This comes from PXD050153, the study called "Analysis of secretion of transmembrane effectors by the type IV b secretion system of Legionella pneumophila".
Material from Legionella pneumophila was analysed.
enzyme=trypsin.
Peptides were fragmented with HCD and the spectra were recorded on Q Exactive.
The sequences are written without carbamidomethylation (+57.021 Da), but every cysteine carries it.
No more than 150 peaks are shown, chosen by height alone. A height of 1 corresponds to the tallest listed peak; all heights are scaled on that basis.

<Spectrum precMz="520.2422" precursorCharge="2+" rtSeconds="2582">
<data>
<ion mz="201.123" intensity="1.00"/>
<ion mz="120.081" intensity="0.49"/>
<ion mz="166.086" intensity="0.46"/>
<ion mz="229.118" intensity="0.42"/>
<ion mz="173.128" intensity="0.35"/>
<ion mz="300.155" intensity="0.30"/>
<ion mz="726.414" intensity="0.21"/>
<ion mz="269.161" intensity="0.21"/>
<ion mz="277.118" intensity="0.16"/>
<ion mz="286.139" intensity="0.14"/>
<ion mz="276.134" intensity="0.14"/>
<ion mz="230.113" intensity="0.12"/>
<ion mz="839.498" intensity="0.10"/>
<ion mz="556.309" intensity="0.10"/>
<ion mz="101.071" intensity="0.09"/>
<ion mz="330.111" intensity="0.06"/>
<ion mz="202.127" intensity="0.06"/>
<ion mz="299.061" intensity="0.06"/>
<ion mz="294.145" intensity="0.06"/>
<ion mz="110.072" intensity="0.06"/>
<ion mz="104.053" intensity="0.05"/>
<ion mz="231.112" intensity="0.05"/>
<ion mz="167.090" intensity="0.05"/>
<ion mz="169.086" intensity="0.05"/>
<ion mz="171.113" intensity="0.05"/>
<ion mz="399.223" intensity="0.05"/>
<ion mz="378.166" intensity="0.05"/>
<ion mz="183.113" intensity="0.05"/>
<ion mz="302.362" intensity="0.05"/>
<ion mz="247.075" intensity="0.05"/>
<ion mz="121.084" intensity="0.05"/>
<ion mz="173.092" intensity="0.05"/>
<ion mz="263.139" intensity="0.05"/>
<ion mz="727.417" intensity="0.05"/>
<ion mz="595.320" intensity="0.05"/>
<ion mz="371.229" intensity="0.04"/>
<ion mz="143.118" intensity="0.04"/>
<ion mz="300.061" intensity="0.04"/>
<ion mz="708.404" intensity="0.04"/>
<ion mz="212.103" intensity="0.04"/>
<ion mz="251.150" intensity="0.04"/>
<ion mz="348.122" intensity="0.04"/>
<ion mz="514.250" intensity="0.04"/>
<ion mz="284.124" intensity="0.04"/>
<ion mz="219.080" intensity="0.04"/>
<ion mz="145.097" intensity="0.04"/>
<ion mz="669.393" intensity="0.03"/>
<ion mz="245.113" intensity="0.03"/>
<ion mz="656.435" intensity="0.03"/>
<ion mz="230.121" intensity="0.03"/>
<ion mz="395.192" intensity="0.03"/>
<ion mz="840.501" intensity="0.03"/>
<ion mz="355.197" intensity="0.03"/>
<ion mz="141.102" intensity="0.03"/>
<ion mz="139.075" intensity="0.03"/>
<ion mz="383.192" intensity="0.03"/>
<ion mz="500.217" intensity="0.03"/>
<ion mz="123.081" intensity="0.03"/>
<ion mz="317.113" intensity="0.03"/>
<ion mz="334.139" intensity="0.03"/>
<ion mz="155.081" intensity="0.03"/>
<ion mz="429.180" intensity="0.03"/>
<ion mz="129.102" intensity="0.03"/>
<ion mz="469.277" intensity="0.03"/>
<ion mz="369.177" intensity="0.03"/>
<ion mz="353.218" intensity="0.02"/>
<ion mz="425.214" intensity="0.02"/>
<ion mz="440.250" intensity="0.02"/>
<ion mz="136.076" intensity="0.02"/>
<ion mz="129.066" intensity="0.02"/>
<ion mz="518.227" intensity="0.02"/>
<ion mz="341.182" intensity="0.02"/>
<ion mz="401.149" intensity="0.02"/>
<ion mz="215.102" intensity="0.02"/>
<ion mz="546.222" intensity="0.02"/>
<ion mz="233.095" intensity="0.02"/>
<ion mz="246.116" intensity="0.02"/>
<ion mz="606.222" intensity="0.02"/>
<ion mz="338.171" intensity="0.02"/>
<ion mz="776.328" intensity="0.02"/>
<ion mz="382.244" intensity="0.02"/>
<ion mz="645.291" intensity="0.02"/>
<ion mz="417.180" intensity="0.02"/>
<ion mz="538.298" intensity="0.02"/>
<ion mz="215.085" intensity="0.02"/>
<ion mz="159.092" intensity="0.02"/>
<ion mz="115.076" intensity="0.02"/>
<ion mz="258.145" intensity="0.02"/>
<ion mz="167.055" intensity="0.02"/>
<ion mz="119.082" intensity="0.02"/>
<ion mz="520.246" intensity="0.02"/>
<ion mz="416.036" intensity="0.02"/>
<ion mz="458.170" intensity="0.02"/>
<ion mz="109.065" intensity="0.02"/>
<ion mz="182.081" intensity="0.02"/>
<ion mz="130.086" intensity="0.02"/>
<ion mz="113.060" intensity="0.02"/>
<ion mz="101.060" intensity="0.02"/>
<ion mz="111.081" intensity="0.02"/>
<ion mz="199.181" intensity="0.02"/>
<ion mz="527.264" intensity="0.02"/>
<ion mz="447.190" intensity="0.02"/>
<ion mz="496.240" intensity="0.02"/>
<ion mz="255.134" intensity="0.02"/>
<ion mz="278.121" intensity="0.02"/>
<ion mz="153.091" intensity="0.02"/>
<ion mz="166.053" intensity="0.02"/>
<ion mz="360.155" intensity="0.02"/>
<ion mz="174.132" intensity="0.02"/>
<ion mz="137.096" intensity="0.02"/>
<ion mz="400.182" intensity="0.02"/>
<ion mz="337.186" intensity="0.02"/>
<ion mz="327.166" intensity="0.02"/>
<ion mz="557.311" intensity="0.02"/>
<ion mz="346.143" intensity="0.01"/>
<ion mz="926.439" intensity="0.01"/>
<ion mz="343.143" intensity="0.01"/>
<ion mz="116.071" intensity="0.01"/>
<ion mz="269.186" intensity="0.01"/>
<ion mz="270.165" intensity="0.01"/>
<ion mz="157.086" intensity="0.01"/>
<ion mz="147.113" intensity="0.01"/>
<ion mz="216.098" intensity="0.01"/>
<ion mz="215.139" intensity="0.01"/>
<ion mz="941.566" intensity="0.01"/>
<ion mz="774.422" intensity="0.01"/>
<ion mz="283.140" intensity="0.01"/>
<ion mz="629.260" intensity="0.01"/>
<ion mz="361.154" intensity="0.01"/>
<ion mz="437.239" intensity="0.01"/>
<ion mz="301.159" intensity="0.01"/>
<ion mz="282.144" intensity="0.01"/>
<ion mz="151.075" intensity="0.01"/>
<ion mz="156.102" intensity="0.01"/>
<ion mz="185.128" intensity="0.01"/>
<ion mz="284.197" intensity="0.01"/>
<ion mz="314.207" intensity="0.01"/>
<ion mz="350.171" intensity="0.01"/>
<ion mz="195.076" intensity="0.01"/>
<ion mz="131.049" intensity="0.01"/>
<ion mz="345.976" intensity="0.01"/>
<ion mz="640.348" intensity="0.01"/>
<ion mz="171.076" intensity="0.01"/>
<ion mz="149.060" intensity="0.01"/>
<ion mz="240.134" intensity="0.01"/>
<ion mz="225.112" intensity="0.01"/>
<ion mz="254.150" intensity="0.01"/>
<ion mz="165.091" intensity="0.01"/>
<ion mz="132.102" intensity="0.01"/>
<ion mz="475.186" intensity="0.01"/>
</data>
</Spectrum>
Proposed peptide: DLAVDMTQF
Confidence: confident, 99%
Not ruled out: none found
Modified residues: none
Elemental formula: C45H70N10O16S
Calculated mass: 1038.4692 Da
Precursor error: +0.6 ppm
Explained intensity: 57%
Backbone bonds with an ion: 7 of 8
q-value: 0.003
Termini: one end was not made by the enzyme
Order not fixed by the main ion series: D1-L2
Marked peaks:
  101.071 imm. Q
  104.053 imm. M
  120.081 imm. F
  121.084 imm. F M+1
  143.118 internal AV-CO
  166.086 y1+
  167.090 y1+ M+1
  171.113 internal AV
  185.128 internal LA
  201.123 a2+
  202.127 a2+ M+1
  212.103 internal TQ-H2O
  215.085 internal MT-H2O
  215.102 internal VD
  219.080 internal DM-CO
  229.118 b2+
  230.113 internal TQ
  230.121 b2+ M+1
  233.095 internal MT
  247.075 internal DM
  276.134 y2-H2O+
  277.118 y2-NH3+
  278.121 y2-NH3+ M+1
  282.144 b3-H2O+
  284.197 internal LAV
  286.139 internal AVD
  294.145 y2+
  300.155 b3+
  301.159 b3+ M+1
  330.111 internal DMT-H2O
  343.143 internal MTQ-H2O
  346.143 internal VDM
  348.122 internal DMT
  361.154 internal MTQ
  371.229 a4+
  378.166 y3-NH3+
  395.192 y3+
  399.223 b4+
  417.180 internal AVDM
  447.190 internal VDMT
  496.240 b5-H2O+
  514.250 b5+
  645.291 b6+